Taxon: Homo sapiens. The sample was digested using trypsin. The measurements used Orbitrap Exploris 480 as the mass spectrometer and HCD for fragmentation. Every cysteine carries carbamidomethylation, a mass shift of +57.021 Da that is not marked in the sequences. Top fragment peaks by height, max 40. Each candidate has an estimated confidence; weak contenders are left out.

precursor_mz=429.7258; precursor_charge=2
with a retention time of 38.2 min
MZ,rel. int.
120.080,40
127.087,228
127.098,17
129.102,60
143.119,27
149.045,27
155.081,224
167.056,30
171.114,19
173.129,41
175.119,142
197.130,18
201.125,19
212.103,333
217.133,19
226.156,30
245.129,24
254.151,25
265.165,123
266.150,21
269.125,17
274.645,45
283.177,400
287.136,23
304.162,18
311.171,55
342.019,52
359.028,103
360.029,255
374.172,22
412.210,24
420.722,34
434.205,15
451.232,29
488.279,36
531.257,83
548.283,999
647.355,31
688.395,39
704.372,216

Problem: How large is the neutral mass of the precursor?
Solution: It comes to 857.437 Da, via (m/z − 1.00728) × 2.

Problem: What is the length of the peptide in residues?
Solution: Length: 8 residues.

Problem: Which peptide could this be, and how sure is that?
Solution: GPGVPFQ(+0.98)R
P(correct): 99%

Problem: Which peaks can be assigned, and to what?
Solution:
  120.080 imm. F
  127.087 a2
  155.081 b2
  175.119 y1
  197.130 int VP
  212.103 b3
  217.133 int PF-CO
  245.129 int PF
  254.151 int PGV
  274.645 y4(2+)
  283.177 a4
  287.136 y2-NH3
  304.162 y2
  311.171 b4
  374.172 int PFQ(+0.98)
  420.722 prec-H2O(2+)
  434.205 y3-NH3
  451.232 y3
  531.257 y4-NH3
  548.283 y4
  647.355 y5
  704.372 y6

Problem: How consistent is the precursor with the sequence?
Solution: Computed m/z 429.7271, giving -2.9 ppm error.

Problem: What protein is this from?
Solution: Galectin-7 (LGALS7, P47929), residues 76 to 83.